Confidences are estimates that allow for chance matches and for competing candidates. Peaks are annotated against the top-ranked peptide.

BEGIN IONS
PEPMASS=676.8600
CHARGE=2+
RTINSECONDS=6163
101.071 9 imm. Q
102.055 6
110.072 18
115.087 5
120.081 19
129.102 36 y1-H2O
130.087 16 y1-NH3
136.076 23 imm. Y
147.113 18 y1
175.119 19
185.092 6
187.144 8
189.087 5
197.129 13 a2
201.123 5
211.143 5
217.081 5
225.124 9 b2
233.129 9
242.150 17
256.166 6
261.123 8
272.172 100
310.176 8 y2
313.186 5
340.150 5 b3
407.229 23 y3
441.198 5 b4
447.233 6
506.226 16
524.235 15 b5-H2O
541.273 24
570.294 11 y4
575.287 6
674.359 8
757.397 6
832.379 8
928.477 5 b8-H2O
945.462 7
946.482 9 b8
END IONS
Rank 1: (-17.03)-QLDTTLKYPYK
Match confidence: confident, 99%
Chemical formula: C64H97N13O19 | Protein's organism: Homo sapiens | Residues whose order the peaks leave open: Q1-L2, T5-K7

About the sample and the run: organism=Homo sapiens. Sample details: strain: ZR-75-1; material: cultured breast cancer cells; health: breast carcinoma cell line; method: label-free LC-MS/MS, Q Exactive. Protein cleavage by trypsin. MS/MS fragmentation: HCD.